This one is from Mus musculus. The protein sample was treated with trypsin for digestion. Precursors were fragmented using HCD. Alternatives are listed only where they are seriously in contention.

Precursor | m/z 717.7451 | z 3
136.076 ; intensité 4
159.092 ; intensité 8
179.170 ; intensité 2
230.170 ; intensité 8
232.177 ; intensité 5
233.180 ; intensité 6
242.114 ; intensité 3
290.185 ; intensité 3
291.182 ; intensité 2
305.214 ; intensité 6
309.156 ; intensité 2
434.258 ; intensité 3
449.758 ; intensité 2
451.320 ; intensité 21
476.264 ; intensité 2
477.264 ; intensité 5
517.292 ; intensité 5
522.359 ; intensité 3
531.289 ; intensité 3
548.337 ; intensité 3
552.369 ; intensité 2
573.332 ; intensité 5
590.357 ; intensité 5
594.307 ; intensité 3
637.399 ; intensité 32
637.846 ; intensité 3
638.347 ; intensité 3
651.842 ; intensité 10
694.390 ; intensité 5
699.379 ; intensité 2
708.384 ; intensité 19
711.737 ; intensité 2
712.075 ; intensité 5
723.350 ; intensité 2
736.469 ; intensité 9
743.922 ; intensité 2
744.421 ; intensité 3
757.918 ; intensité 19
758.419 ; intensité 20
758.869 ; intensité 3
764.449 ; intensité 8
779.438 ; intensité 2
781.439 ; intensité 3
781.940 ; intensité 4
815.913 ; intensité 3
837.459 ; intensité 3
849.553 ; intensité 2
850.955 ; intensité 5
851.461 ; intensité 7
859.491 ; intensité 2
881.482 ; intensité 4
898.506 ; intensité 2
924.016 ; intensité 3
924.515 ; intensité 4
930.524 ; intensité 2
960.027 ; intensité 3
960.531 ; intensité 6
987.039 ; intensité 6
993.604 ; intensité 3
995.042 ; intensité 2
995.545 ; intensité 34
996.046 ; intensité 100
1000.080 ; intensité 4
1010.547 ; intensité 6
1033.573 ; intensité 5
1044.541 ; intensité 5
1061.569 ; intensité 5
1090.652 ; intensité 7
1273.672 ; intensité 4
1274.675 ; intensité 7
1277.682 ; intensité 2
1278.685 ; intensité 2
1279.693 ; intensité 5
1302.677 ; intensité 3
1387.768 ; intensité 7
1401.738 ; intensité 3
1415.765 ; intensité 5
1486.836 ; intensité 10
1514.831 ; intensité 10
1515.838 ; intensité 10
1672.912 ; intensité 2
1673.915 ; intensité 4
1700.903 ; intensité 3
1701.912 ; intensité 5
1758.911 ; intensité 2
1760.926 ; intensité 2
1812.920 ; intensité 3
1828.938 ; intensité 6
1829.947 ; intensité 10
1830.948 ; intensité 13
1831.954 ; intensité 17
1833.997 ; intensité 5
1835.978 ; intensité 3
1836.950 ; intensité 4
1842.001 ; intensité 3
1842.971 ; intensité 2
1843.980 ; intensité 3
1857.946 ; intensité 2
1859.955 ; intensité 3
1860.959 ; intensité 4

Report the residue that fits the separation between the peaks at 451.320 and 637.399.
Here the gap is 186.079, a match for tryptophan (W) with its residue mass of 186.079.

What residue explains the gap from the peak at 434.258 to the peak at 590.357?
Difference 156.099, in line with arginine (R) (residue mass 156.101).

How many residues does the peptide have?
13 residues in total.

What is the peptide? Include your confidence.
(tmtpro)-ERPPNYPGSLVWK(tmtpro), 0.99

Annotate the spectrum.
451.32 -> y1, 637.40 -> y2, 736.47 -> y3, 849.55 -> y4, 993.60 -> y6, 1090.65 -> y7, 781.44 -> y11++, 859.49 -> y12++, 434.26 -> b1, 590.36 -> b2, 898.51 -> b5, 449.76 -> b5++, 1061.57 -> b6, 531.29 -> b6++, 1302.68 -> b9, 651.84 -> b9++, 1415.77 -> b10, 708.38 -> b10++, 1514.83 -> b11, 757.92 -> b11++, 1700.90 -> b12, 850.96 -> b12++, 573.33 -> b2-NH3, 881.48 -> b5-NH3, 1044.54 -> b6-NH3, 699.38 -> b10-H2O++, 1033.57 -> a6, 1274.68 -> a9, 1387.77 -> a10, 1486.84 -> a11, 1672.91 -> a12, 711.74 -> p-H2O+++, 712.08 -> p-NH3+++, 242.11 -> internal-PGS, 309.16 -> internal-PPN, 136.08 -> Y immonium, 159.09 -> W immonium, 305.21 -> whole tag, 758.42 -> b11++ isotope, 781.94 -> y11++ isotope, 851.46 -> b12++ isotope, 1515.84 -> b11 isotope, 1673.92 -> a12 isotope, 1701.91 -> b12 isotope

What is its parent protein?
Sacsin (Sacs, Q9JLC8), residues 1164 to 1176.

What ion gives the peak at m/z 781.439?
The peak at m/z 781.439 is the ion y11++, which here means the last 11 residues (PPNYPGSLVWK), charge 2+.

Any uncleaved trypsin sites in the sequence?
Missed cleavages: none.

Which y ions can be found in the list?
y1, y2, y3, y4, y6, y7, y11 and y12.